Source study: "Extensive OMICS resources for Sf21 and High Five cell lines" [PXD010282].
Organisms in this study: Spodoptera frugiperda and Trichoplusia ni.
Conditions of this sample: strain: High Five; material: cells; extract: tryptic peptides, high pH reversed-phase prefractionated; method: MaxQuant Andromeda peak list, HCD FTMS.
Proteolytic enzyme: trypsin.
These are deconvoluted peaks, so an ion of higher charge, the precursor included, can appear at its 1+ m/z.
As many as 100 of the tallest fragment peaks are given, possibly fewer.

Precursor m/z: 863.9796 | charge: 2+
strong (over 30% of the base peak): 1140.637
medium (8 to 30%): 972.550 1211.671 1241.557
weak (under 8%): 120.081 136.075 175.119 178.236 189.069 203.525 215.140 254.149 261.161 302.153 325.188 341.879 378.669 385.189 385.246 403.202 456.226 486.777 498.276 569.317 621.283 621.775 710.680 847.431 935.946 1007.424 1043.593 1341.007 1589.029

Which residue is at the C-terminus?
Residue: arginine (R).

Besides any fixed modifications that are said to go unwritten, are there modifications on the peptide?
None to report.

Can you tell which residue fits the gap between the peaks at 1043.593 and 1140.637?
The two peaks differ by 97.044; this matches proline (P), residue mass 97.053.

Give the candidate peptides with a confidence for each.
- MGLTLAPAPSSALQLTR (99%)

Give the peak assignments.
y1	175.119
b2	189.069
int(LT)	215.140
b3	302.153
b4-H2O	385.189
int(GLTL)	385.246
b4	403.202
y9 2+	486.777
b5-H2O	498.276
b6-H2O	569.317
y9	972.550
y10	1043.593
y11	1140.637
y12	1211.671

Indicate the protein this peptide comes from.
Erythroid differentiation-related factor 1 (LOC113495431, A0A7E5VNQ5, Trichoplusia ni), residues 161 to 177.

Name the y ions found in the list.
y1, y9, y10, y11 and y12.

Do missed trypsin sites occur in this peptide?
The peptide contains none.

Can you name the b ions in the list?
b2, b3 and b4.